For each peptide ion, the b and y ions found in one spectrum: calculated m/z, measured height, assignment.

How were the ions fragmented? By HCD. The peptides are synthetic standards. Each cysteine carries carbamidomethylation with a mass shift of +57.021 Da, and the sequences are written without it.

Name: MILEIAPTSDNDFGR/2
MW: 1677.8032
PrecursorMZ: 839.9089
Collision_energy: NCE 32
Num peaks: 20
175.119 3 y(1)+
232.140 2 y(2)+
245.132 40 b(2)+
358.216 20 b(3)+
379.209 20 y(3)+
487.258 33 b(4)+
494.236 1 y(4)+
504.723 8 y(9)++
540.241 1 y(10)++
600.343 4 b(5)+
608.279 15 y(5)+
671.380 1 b(6)+
723.306 3 y(6)+
810.338 4 y(7)+
911.385 4 y(8)+
1008.438 100 y(9)+
1079.475 56 y(10)+
1192.559 20 y(11)+
1321.602 11 y(12)+
1434.686 7 y(13)+

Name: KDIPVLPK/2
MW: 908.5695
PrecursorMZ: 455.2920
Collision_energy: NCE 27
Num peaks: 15
147.113 9 y(1)+
227.637 1 b(4)++
244.129 10 b(2)+
244.166 100 y(2)+
277.189 1 y(5)++
333.731 1 y(6)++
357.213 19 b(3)+
357.250 9 y(3)+
382.239 1 b(7)++
454.266 2 b(4)+
456.318 2 y(4)+
553.371 47 y(5)+
666.419 38 b(6)+
763.471 1 b(7)+
781.482 34 y(7)+

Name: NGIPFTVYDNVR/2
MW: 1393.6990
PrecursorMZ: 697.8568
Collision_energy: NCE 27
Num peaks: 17
172.072 40 b(2)+
175.119 1 y(1)+
274.187 1 y(2)+
285.156 69 b(3)+
388.230 5 y(3)+
503.257 2 y(4)+
507.256 1 y(8)++
555.783 43 y(9)++
612.325 2 y(10)++
630.325 1 b(6)+
666.321 10 y(5)+
729.393 1 b(7)+
765.389 6 y(6)+
866.437 14 y(7)+
1013.505 5 y(8)+
1110.558 100 y(9)+
1223.642 1 y(10)+

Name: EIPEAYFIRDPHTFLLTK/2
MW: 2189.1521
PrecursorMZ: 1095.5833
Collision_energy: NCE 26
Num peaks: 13
361.245 10 y(3)+
474.329 8 y(4)+
621.397 6 y(5)+
858.923 22 b(14)++
861.472 18 y(14)++
915.465 47 b(15)++
956.556 93 y(8)+
963.482 7 b(8)+
972.007 63 b(16)++
974.520 100 y(16)++
1022.531 35 b(17)++
1031.062 19 y(17)++
1234.610 97 b(10)+

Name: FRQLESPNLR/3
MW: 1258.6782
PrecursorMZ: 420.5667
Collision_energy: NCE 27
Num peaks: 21
175.119 8 y(1)+
216.621 5 b(3)++
250.153 53 y(4)++
273.163 2 b(4)++
288.203 8 y(2)+
293.669 11 y(5)++
304.177 10 b(2)+
337.685 8 b(5)++
358.190 2 y(6)++
381.201 6 b(6)++
402.246 29 y(3)+
429.727 1 b(7)++
432.235 40 b(3)+
499.299 100 y(4)+
545.319 41 b(4)+
556.812 3 y(9)++
586.331 70 y(5)+
674.362 34 b(5)+
715.373 11 y(6)+
761.394 14 b(6)+
972.490 1 b(8)+

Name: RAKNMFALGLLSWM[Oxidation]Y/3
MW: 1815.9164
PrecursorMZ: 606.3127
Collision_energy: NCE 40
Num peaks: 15
182.081 100 y(1)+
228.146 6 b(2)+
329.117 76 y(2)+
356.240 7 b(3)+
466.760 18 b(8)++
470.283 20 b(4)+
495.271 48 b(9)++
551.813 30 b(10)++
601.324 14 b(5)+
748.392 15 b(6)+
819.429 31 b(7)+
932.513 17 b(8)+
989.535 47 b(9)+
1102.619 36 b(10)+
1302.735 12 b(12)+

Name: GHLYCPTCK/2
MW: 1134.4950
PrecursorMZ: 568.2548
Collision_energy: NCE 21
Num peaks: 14
147.113 5 y(1)+
195.088 100 b(2)+
307.143 6 y(2)+
308.172 67 b(3)+
415.187 1 b(7)++
471.235 16 b(4)+
495.202 1 b(8)++
505.244 20 y(4)+
539.744 12 y(8)++
631.266 14 b(5)+
665.275 23 y(5)+
828.338 70 y(6)+
941.422 83 y(7)+
989.397 5 b(8)+

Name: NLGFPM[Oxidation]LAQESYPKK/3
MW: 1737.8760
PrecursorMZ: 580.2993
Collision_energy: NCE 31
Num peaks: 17
147.113 11 y(1)+
228.134 22 b(2)+
275.208 2 y(2)+
285.156 10 b(3)+
372.261 24 y(3)+
432.224 3 b(4)+
535.324 3 y(4)+
654.337 100 y(11)++
676.312 3 b(6)+
727.871 3 y(12)++
751.398 10 y(6)+
756.382 22 y(13)++
789.396 2 b(7)+
879.457 14 y(7)+
950.494 15 y(8)+
1063.578 13 y(9)+
1307.666 5 y(11)+

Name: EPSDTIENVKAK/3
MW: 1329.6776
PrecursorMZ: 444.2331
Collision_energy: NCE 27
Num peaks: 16
147.113 20 y(1)+
218.150 12 y(2)+
280.182 5 y(5)++
344.703 18 y(6)++
346.245 14 y(3)+
401.245 31 y(7)++
445.313 12 y(4)+
451.769 70 y(8)++
509.282 38 y(9)++
530.209 3 b(5)+
552.798 100 y(10)++
559.356 38 y(5)+
601.325 9 y(11)++
688.399 93 y(6)+
801.483 20 y(7)+
902.531 11 y(8)+

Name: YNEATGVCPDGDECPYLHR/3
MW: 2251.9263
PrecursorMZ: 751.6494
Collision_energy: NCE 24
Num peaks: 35
175.119 8 y(1)+
278.114 59 b(2)+
312.178 12 y(2)+
343.193 5 y(5)++
407.156 35 b(3)+
423.208 5 y(6)++
425.262 5 y(3)+
478.193 17 b(4)+
487.729 3 y(7)++
573.753 10 y(9)++
579.241 6 b(5)+
588.325 1 y(4)+
631.267 4 y(10)++
636.262 3 b(6)+
679.793 56 y(11)++
685.378 21 y(5)+
735.331 9 b(7)+
759.809 90 y(12)++
809.343 14 y(13)++
837.854 70 y(14)++
845.409 7 y(6)+
888.377 100 y(15)++
895.361 4 b(8)+
923.896 65 y(16)++
974.451 7 y(7)+
988.417 49 y(17)++
1045.439 10 y(18)++
1089.478 2 y(8)+
1146.500 9 y(9)+
1261.527 3 y(10)+
1279.490 1 b(12)+
1358.579 27 y(11)+
1408.532 1 b(13)+
1518.610 5 y(12)+
1568.563 1 b(14)+

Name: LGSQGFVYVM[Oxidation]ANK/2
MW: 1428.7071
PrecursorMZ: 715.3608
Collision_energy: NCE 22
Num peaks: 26
147.113 6 y(1)+
171.113 11 b(2)+
258.145 9 b(3)+
261.156 11 y(2)+
332.193 18 y(3)+
386.203 28 b(4)+
443.225 11 b(5)+
479.228 36 y(4)+
578.297 37 y(5)+
586.792 25 y(10)++
590.293 17 b(6)+
630.308 35 y(11)++
658.819 13 y(12)++
689.362 27 b(7)+
741.360 100 y(6)+
840.428 76 y(7)+
852.425 11 b(8)+
951.493 11 b(9)+
987.497 40 y(8)+
1044.518 93 y(9)+
1098.529 5 b(10)+
1169.566 3 b(11)+
1172.577 6 y(10)+
1259.609 3 y(11)+
1283.609 4 b(12)+
1316.630 7 y(12)+

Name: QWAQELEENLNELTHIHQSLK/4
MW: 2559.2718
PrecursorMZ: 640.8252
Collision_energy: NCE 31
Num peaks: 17
147.113 42 y(1)+
347.229 19 y(3)+
386.182 20 b(3)+
514.241 21 b(4)+
612.346 25 y(5)+
643.283 82 b(5)+
660.357 100 y(11)++
716.899 45 y(12)++
725.430 15 y(6)+
756.367 19 b(6)+
773.920 55 y(13)++
838.442 66 y(14)++
862.489 26 y(7)+
902.963 16 y(15)++
963.537 25 y(8)+
1076.621 18 y(9)+
1319.707 14 y(11)+

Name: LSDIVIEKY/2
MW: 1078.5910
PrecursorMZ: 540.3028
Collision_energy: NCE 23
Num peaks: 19
182.081 26 y(1)+
201.123 66 b(2)+
310.176 30 y(2)+
316.150 58 b(3)+
326.189 1 y(5)++
382.731 1 y(6)++
429.234 40 b(4)+
439.219 31 y(3)+
449.766 7 b(8)++
483.761 2 y(8)++
528.303 40 b(5)+
552.303 70 y(4)+
641.387 14 b(6)+
651.371 100 y(5)+
764.455 23 y(6)+
770.429 13 b(7)+
879.482 84 y(7)+
898.524 10 b(8)+
966.514 56 y(8)+